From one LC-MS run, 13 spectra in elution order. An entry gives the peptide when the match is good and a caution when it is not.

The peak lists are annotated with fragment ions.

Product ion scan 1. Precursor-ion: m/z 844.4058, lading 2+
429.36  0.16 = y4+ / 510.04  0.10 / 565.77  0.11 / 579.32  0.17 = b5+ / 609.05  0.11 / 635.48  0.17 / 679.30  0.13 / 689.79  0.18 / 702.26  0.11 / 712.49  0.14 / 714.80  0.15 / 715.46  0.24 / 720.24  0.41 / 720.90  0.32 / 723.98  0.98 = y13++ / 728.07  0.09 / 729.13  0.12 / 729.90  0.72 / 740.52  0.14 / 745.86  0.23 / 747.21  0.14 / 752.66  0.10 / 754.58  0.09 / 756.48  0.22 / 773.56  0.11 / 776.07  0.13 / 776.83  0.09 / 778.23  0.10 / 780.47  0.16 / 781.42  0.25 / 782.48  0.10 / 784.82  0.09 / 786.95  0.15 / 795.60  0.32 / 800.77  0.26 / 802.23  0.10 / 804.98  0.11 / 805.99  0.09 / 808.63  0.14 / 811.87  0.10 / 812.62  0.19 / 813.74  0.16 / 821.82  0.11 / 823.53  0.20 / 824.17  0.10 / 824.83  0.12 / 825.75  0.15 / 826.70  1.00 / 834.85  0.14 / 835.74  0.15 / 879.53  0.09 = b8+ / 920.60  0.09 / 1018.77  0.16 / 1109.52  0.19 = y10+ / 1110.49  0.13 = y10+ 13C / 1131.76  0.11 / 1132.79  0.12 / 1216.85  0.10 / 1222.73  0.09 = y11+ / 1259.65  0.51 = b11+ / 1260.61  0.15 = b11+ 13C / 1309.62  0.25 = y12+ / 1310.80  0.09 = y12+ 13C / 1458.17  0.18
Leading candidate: IQHSITAQDHQPTPD (confident)
Chemical formula: C71H110N22O26
Share of listed intensity explained: 23%
Protein: Nuclear transport factor 2 (NUTF2, P61970)
Residues whose order the peaks leave open: I1-Q2, T6-Q8, D9-Q11, P12-D15

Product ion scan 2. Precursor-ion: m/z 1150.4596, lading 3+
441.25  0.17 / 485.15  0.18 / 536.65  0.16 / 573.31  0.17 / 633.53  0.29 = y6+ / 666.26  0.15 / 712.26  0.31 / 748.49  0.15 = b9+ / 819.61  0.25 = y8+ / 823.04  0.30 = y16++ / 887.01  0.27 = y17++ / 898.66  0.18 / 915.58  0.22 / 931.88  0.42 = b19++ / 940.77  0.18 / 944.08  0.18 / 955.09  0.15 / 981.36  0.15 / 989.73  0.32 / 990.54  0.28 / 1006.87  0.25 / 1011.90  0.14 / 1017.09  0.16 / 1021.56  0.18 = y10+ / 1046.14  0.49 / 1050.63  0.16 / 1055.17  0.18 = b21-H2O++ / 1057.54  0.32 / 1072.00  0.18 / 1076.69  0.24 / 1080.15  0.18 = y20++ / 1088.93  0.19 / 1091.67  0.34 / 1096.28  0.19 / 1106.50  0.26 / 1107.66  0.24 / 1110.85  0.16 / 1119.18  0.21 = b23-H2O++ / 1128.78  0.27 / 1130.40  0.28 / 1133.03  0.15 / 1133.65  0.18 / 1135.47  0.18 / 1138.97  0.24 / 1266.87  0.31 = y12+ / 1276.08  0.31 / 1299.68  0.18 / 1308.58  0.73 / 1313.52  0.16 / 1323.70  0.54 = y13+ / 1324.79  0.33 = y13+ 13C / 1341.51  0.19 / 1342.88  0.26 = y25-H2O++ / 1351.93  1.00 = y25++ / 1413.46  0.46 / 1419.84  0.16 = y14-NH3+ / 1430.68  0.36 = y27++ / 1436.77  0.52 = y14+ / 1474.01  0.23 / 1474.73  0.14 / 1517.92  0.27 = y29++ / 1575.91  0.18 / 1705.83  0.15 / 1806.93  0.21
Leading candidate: EGGGDSSASSPTEEEQEQGEIGAC[Propionamide]SDEGTAQEGK with a sodium ion in place of a proton (+21.982 Da) (unlocalised) (tentative)

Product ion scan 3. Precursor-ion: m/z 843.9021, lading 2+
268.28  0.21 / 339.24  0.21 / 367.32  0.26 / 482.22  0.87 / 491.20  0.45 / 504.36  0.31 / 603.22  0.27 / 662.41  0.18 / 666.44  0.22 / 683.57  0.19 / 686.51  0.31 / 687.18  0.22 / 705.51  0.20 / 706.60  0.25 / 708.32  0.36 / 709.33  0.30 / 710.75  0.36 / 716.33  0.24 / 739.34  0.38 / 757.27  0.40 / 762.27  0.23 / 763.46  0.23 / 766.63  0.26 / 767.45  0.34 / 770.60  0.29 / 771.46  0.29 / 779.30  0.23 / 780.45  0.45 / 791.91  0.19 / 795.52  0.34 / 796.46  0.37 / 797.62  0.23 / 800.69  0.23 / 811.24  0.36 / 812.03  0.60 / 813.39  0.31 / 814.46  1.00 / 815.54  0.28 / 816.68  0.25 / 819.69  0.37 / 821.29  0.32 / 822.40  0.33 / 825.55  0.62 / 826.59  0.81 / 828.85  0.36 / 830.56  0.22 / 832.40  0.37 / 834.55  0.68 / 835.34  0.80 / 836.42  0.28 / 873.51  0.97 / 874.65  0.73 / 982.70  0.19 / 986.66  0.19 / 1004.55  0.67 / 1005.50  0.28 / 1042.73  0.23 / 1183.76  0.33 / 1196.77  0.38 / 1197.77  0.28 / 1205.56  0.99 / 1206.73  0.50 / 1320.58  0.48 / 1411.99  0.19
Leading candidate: no peptide assigned

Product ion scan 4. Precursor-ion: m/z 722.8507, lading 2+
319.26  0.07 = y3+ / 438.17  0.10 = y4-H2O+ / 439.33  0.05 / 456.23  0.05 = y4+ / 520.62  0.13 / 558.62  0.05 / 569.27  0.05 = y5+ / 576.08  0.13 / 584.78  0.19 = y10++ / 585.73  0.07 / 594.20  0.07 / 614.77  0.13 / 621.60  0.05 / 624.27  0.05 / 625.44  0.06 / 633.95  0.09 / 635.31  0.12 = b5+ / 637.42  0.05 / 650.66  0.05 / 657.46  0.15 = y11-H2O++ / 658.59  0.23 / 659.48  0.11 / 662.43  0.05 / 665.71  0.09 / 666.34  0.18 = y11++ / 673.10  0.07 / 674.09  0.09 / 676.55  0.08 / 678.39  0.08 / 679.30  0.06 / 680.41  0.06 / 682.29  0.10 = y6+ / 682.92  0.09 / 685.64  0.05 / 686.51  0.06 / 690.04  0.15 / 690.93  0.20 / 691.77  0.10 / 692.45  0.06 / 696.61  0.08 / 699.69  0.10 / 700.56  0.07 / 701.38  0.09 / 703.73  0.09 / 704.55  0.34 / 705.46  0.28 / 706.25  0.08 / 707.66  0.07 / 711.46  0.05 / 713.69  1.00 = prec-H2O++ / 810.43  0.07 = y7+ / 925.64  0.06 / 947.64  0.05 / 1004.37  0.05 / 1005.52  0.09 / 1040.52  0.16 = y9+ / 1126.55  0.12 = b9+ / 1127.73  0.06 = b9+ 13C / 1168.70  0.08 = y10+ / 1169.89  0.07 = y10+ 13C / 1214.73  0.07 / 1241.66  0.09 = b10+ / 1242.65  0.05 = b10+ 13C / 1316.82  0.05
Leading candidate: LYKDDQLLDDGK with a sodium ion in place of a proton (+21.982 Da); the site is not settled (fairly confident)
Protein: Elongin-B (ELOB, Q15370)

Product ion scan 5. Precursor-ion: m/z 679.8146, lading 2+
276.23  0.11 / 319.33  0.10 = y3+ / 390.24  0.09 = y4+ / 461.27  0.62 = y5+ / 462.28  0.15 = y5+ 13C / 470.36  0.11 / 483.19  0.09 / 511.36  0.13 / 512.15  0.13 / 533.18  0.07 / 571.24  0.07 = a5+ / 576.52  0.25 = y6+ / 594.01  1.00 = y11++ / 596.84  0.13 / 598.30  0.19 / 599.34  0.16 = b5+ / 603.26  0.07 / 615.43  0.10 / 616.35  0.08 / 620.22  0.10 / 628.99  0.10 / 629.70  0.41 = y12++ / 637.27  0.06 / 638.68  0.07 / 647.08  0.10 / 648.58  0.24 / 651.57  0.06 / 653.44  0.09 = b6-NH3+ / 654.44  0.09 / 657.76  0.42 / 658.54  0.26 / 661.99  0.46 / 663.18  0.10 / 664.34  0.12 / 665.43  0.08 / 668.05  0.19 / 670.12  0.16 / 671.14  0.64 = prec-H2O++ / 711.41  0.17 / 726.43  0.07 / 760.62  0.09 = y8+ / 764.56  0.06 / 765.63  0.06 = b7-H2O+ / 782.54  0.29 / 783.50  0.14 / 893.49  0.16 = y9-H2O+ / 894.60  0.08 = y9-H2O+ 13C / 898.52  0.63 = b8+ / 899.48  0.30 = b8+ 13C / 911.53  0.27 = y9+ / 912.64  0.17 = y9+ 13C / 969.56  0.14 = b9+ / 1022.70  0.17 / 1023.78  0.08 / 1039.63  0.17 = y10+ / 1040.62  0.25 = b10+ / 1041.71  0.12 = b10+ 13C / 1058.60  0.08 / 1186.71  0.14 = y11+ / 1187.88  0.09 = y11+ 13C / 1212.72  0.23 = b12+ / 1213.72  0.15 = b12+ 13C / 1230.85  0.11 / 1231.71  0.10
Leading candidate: TAFQEALDAAGDK + a sodium ion in place of a proton (+21.982 Da) (site open) (fairly confident)
Protein: Thioredoxin (TXN, P10599)

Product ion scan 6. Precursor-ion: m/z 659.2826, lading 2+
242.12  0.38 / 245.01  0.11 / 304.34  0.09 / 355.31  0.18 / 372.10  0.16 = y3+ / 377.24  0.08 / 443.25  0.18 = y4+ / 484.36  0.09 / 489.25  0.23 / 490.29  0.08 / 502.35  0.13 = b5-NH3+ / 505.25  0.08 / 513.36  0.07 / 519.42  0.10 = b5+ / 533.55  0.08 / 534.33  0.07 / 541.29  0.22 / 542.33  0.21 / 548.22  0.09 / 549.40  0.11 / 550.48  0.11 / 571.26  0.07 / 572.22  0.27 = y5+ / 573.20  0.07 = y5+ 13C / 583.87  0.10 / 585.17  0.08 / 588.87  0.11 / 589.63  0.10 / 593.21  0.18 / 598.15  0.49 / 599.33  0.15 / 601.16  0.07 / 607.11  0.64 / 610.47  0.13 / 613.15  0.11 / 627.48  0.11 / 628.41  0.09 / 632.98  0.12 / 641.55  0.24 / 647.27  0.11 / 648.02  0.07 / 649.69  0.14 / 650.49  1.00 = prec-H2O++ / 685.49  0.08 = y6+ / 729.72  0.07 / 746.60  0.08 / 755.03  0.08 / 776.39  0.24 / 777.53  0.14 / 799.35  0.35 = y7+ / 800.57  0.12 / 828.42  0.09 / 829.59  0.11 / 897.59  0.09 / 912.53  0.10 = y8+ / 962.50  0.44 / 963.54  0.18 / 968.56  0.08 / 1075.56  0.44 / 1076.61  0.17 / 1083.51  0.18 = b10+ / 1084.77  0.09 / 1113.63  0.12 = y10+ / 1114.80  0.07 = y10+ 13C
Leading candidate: FGSNINLEADES plus a sodium ion in place of a proton (+21.982 Da), site not determined (fairly confident)
Protein: Prefoldin subunit 4 (PFDN4, Q9NQP4)

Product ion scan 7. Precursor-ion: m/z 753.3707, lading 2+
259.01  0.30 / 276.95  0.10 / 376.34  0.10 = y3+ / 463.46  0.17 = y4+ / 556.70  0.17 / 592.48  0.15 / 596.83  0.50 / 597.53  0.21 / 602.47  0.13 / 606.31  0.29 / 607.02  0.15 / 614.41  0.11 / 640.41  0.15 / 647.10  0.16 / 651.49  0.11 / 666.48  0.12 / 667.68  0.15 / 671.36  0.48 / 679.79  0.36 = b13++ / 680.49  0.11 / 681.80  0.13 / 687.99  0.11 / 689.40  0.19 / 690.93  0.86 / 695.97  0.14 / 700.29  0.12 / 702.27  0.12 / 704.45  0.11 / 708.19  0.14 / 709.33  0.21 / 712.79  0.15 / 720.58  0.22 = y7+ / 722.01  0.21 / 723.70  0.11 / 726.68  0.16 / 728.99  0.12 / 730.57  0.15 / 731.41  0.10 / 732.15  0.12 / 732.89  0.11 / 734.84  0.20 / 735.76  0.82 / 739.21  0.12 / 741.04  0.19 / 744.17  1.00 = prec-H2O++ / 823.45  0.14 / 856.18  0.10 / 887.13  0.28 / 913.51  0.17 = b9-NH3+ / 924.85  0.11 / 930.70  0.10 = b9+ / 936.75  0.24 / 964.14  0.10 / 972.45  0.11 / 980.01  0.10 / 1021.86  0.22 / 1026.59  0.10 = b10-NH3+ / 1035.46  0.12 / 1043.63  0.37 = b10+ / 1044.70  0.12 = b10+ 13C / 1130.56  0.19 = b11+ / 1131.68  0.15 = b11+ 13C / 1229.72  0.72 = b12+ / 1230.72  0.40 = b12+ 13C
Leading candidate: KLDLDNSGSLSVEE (fairly confident)
Chemical formula: C62H104N16O27
Share of listed intensity explained: 30%
Protein: Calcineurin subunit B type 1 (PPP3R1, P63098)
Residues whose order the peaks leave open: K1-S7, G8-S9

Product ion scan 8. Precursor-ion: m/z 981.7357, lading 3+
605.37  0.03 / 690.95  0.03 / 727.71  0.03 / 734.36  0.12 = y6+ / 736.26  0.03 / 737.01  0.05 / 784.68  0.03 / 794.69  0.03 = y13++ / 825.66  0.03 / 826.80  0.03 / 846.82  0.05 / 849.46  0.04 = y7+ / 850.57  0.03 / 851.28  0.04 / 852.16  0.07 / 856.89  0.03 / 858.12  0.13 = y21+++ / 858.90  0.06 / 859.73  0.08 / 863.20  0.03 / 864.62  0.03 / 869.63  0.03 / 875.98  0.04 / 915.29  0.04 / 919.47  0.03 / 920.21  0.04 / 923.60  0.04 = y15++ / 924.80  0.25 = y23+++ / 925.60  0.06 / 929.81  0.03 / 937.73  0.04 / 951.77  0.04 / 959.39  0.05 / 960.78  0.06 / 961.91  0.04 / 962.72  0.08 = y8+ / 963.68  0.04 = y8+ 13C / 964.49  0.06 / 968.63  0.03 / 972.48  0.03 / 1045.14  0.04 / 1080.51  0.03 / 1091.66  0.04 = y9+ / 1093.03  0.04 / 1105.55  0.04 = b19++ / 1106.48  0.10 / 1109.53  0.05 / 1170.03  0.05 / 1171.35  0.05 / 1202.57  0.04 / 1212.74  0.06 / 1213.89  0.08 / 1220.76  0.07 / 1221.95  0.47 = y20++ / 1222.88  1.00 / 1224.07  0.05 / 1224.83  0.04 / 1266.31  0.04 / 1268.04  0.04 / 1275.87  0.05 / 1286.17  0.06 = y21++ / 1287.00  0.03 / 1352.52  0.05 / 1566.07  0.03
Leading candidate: GDAEKPEEELEEDDDEELDETLSER with a sodium ion in place of a proton (+21.982 Da); the site is not settled (fairly confident)
Protein: Mitochondrial import receptor subunit TOM22 homolog (TOMM22, Q9NS69)

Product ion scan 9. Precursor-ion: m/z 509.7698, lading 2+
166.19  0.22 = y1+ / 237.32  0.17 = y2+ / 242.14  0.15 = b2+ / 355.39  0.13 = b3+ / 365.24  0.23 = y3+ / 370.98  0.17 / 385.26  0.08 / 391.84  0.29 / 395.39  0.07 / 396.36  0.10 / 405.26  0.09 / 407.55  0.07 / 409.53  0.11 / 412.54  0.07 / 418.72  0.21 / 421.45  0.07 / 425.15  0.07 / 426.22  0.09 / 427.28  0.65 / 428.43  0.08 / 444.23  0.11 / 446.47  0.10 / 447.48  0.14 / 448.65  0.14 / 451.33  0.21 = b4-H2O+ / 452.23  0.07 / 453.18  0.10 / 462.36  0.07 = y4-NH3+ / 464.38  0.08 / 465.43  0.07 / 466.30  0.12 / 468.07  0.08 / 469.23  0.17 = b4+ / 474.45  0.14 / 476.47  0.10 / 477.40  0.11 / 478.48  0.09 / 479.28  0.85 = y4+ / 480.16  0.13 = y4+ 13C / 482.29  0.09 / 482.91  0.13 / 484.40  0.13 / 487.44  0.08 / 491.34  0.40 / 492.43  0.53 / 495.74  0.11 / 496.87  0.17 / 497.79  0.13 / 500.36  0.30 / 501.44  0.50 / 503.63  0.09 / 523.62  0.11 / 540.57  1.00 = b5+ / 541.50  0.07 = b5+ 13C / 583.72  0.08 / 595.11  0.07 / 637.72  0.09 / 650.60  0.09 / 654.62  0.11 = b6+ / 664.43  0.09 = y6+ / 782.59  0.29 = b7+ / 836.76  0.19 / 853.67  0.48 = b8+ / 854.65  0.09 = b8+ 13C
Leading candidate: LQLNANQAF (confident)
Chemical formula: C45H71N13O14
Share of listed intensity explained: 39%
Residues whose order the peaks leave open: L1-Q2

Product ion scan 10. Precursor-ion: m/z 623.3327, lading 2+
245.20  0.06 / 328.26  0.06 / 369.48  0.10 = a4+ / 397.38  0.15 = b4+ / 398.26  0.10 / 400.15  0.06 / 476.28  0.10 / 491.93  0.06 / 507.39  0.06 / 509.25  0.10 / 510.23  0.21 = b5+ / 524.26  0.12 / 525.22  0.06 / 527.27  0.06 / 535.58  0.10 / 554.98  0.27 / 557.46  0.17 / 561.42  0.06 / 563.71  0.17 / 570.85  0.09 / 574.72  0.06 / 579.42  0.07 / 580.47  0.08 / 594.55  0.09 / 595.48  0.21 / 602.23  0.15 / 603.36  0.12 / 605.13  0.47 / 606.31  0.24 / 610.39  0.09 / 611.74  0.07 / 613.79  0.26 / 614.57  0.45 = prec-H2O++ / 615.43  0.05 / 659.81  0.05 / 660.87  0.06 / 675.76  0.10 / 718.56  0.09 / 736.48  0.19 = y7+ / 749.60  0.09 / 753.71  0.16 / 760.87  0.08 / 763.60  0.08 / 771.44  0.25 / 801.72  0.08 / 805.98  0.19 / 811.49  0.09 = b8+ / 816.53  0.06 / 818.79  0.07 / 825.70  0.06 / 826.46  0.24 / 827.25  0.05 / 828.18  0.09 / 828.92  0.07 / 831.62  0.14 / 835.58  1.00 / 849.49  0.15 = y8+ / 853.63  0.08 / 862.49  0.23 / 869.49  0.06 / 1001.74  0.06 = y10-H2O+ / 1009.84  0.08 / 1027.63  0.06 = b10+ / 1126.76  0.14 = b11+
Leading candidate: LIAVIGDEDTVT (leaning)

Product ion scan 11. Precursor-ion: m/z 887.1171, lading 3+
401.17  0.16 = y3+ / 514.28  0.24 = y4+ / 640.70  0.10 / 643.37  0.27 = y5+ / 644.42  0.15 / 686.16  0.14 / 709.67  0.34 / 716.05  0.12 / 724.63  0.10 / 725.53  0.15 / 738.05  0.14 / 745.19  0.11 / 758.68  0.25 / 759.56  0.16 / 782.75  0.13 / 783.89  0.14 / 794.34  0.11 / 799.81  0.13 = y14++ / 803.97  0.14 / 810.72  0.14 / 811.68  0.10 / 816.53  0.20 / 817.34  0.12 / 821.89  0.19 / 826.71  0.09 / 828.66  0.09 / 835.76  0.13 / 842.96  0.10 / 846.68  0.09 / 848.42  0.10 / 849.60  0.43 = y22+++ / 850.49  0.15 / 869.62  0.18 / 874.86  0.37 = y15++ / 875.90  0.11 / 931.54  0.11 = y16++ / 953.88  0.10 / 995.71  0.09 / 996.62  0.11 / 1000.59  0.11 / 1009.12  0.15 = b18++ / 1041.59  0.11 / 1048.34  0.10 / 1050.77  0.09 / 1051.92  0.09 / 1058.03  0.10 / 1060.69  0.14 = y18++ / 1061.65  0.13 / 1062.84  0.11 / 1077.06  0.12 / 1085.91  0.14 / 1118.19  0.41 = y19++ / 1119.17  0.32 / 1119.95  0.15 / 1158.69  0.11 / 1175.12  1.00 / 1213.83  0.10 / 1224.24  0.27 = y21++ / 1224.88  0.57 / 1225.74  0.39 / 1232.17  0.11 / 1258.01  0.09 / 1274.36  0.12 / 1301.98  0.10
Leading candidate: LVVLDEELEGISPDELKDELPER + a sodium ion in place of a proton (+21.982 Da) (site open) (fairly confident)
Protein: Glia maturation factor beta (GMFB, P60983)

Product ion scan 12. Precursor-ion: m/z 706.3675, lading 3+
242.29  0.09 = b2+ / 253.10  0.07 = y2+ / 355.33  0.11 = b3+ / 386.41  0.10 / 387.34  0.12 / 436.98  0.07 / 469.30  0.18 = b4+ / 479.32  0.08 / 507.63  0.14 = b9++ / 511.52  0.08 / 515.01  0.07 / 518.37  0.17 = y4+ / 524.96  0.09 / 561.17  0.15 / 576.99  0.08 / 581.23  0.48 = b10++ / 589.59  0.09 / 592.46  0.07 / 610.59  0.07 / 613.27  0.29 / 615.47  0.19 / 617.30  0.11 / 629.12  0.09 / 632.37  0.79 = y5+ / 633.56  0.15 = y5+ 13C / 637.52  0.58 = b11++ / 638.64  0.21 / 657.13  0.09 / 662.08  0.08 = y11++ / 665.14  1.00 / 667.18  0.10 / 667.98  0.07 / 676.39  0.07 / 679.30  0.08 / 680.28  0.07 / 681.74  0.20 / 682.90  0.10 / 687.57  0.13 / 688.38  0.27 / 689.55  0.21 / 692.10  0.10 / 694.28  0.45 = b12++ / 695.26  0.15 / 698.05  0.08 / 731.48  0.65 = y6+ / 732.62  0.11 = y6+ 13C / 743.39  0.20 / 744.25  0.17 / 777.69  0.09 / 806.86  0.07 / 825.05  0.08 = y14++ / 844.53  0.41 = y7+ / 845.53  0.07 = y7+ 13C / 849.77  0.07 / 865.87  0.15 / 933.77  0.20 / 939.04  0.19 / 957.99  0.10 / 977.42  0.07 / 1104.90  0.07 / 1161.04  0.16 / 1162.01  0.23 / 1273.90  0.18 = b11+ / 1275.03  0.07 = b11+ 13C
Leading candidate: LQLNPTQAFFLLVNQHSM[Oxidation] (confident)
Chemical formula: C96H149N25O27S
Share of listed intensity explained: 43%
Protein: Microtubule-associated protein 1 light chain 3 alpha (MAP1LC3A, Q9H492)
Residues whose order the peaks leave open: L1-Q2, P5-Q7, A8-F9, Q15-H16, S17-M18

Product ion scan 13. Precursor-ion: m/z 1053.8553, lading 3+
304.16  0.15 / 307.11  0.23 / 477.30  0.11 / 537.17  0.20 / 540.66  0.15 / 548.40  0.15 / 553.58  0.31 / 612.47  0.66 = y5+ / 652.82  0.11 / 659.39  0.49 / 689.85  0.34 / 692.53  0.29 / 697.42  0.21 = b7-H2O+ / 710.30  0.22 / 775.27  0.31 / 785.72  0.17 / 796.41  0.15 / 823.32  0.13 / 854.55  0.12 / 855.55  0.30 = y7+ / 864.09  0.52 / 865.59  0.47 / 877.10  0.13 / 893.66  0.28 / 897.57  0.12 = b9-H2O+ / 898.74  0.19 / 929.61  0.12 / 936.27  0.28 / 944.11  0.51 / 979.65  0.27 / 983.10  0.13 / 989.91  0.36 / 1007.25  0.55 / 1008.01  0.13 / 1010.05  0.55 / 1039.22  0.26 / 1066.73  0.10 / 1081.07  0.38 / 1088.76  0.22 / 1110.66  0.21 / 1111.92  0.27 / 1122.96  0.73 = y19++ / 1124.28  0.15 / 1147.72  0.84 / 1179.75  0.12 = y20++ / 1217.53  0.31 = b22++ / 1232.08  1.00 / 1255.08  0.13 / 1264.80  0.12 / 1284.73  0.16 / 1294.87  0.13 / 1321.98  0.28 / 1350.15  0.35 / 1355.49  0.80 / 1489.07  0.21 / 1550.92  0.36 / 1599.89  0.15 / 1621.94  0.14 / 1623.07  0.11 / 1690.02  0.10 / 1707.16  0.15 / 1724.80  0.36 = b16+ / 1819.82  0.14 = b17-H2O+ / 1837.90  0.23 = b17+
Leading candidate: LDLDNSGSLSVEEFMSLPELQQN[Deamidated]PLVQR (doubtful); else LDLDNSGSLSVEEFMSLPELQQ[Deamidated]NPLVQR (doubtful); else LDLDNSGSLSVEEFMSLPELQ[Deamidated]QNPLVQR (doubtful)
The site of the modification is ambiguous.
Protein: Calcineurin subunit B type 1 (PPP3R1, P63098)

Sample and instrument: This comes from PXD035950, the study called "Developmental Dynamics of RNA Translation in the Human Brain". The material is from Homo sapiens. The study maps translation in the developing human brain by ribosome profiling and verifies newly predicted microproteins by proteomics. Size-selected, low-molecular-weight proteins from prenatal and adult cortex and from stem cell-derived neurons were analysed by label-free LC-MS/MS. Sample conditions: material: neurons. Cleaved with trypsin. The peptide ions were fragmented by CID; the mass spectrometer was LTQ Orbitrap Velos. Low-resolution MS/MS; allow 0.5 m/z on fragment masses.